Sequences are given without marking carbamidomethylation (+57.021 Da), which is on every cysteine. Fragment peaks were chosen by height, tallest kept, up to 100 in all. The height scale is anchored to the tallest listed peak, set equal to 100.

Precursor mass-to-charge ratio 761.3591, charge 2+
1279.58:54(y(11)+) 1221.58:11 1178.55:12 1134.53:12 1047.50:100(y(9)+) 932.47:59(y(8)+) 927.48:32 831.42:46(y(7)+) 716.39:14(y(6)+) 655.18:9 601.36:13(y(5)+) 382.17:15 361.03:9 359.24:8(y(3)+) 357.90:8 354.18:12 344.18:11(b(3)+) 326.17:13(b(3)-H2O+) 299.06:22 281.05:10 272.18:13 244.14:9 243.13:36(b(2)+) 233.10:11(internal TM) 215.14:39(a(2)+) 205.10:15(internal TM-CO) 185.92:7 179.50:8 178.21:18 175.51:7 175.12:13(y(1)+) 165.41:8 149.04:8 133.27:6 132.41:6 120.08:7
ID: LETMDTN[Deamidated]DLEAIR, probability 99%
Mods: deamidation on N7; Formula: C62H104N16O26S; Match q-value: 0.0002; Protein: Thioredoxin domain-containing protein 9 (LOC113491665, A0A7E5V8D0); Position in protein: 23-35; Species: Trichoplusia ni; Observed mass: 1520.704 Da; Residues the ladder does not order: L1-E2, L9-E10, A11-I12

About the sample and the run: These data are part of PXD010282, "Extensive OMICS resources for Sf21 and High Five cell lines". Species listed for the study: Spodoptera frugiperda and Trichoplusia ni. Sample details: strain: High Five; material: cells; extract: tryptic peptides, high pH reversed-phase prefractionated; method: MaxQuant Andromeda peak list, HCD FTMS. Proteins were proteolysed with trypsin. Fragment peaks have been charge-reduced to 1+ wherever their charge could be determined.